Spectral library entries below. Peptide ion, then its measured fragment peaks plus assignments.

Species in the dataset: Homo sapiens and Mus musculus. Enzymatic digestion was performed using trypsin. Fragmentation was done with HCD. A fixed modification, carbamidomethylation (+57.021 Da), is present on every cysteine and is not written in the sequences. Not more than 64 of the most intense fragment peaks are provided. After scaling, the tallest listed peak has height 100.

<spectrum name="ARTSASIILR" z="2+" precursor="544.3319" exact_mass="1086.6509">
<mz>110.071 112.087 115.087 120.081 129.102 130.086 132.825 136.076 141.102 143.486 146.569 147.113 158.092 169.096 175.119 211.119 227.176 228.145 232.141 271.176 288.204 301.198 371.196 381.184 400.272 416.218 433.571 491.293 500.297 508.815 514.374 522.320 526.820 527.306 529.328 535.331 535.824 548.268 572.811 574.295 581.333 601.405 649.346 649.859 659.382 672.442 687.376 694.326 710.308 759.478 772.464 781.351 800.461 821.379 860.520 878.400 885.549 913.548 999.583</mz>
<rel>37.3 12.4 13.6 12.0 25.5 12.8 5.1 7.5 8.9 4.8 4.9 18.8 10.5 7.7 100.0 55.0 5.6 20.2 6.9 22.0 7.8 4.9 7.0 5.3 7.1 7.9 9.2 6.5 26.7 7.4 11.0 34.1 9.0 8.3 12.8 44.8 20.5 7.8 9.0 12.5 73.2 20.9 6.4 28.3 9.8 17.1 57.5 7.3 11.5 39.1 16.2 16.1 61.2 6.3 96.2 9.8 37.2 36.5 12.0</rel>
<annotation>"" "immonium R-NH3" "" "" "" "" "" "" "" "" "" "" "y1-NH3+" "" "y1+" "b2-NH3+" "internal II" "b2+" "" "y2-NH3+" "y2+" "a3+" "" "" "" "" "" "" "y9-NH3++" "y9++" "y4+" "" "" "" "" "parent-H2O++" "parent-NH3++" "" "" "b6+" "" "y5+" "" "" "a7+" "y6+" "b7+" "" "" "y7+" "a8+" "" "b8+" "" "y8+" "" "a9+" "b9+" "y9-NH3+"</annotation>
</spectrum>
Estimated confidence: 0.99

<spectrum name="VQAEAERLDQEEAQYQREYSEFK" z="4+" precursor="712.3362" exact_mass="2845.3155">
<mz>117.102 120.081 129.102 130.086 136.076 147.113 194.081 197.128 200.140 201.087 211.108 214.155 228.134 242.151 294.181 299.172 351.167 369.178 510.255 683.069 683.318 683.564 700.376 705.718 706.052 724.841 730.915 731.410 740.357 781.423 783.692 785.386 789.366 807.053 807.375 824.946 844.389 846.509 850.064 850.711 867.735 873.736 874.974 896.414 905.076 909.410 910.748 916.423 917.909 918.430 946.509 974.544 1042.470 1102.606 1127.998 1149.521 1155.008 1163.519 1219.022 1220.045 1223.041 1227.552 1237.053 1237.539</mz>
<rel>20.5 13.6 10.6 6.5 2.7 12.9 3.1 2.9 2.9 2.7 12.4 6.6 23.8 3.1 20.9 3.7 3.2 3.5 2.5 5.3 9.3 7.5 3.1 5.9 8.8 5.5 2.3 2.9 3.0 3.9 5.3 4.3 4.8 13.4 14.6 14.5 3.3 3.2 17.8 6.2 4.5 100.0 3.1 2.5 2.3 2.9 22.0 13.7 4.7 3.7 8.9 3.3 2.4 2.7 3.8 3.5 3.7 20.3 5.3 3.4 2.9 3.3 6.3 6.5</rel>
<annotation>"" "immonium F" "y1-H2O+" "y1-NH3+" "immonium Y" "y1+" "" "" "a2+" "internal AE" "b2-NH3+" "" "b2+" "" "y2+" "b3+" "" "" "y4+" "" "" "" "" "" "" "y11++" "" "" "y17+++" "" "" "" "y12++" "y19+++" "" "" "" "" "y20+++" "" "" "y21+++" "" "" "" "y14-NH3++" "" "y22+++" "y14++" "" "" "" "" "" "" "" "" "" "" "" "" "" "" ""</annotation>
</spectrum>
Estimated confidence: 0.99